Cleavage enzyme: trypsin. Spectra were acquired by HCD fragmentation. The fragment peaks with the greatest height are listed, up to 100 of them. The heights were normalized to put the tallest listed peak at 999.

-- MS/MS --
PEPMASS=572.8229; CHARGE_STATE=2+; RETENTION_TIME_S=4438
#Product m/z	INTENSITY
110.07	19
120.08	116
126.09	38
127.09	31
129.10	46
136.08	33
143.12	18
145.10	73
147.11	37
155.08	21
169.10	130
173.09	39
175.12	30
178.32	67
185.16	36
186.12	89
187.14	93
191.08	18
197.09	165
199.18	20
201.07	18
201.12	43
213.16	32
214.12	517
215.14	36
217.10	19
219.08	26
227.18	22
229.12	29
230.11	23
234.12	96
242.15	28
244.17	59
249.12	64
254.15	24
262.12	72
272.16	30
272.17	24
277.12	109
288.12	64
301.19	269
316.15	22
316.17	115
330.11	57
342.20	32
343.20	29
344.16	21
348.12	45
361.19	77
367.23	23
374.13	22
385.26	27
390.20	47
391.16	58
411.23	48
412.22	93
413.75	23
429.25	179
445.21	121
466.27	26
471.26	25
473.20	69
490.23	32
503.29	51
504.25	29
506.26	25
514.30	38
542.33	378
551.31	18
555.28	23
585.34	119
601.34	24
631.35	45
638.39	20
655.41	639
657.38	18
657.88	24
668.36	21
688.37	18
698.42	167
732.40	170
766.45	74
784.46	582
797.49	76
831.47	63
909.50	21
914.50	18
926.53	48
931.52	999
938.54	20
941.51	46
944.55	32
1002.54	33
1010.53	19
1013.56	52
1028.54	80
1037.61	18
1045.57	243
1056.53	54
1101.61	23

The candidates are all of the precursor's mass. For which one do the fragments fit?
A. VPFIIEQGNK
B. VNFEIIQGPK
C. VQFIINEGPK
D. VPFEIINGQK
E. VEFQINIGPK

B, i.e. VNFEIIQGPK. The b and y ions that match come to 3 for A, 13 for B, 4 for C, 2 for D and 6 for E.

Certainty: confident
Explained peaks:
ion	m/z
Imm-F	120.08
int(GP-CO)	127.09
y1-H2O	129.10
y1	147.11
int(GP)	155.08
a2	186.12
b2-NH3	197.09
int(II-CO)	199.18
b2	214.12
int(II)	227.18
int(NF-CO)	234.12
int(IQ)	242.15
y2	244.17
int(FE-CO)	249.12
int(NF)	262.12
int(FE)	277.12
y3	301.19
b3-NH3	344.16
b3	361.19
int(FEI)	390.20
int(NFE)	391.16
y4-H2O	411.23
y4-NH3	412.22
y4	429.25
y8^2+	466.27
b4-NH3	473.20
b4	490.23
int(NFEI)	504.25
y5	542.33
y6-NH3	638.39
y6	655.41
y7-H2O	766.45
y7	784.46
y8-NH3	914.50
y8	931.52
y9-NH3	1028.54
y9	1045.57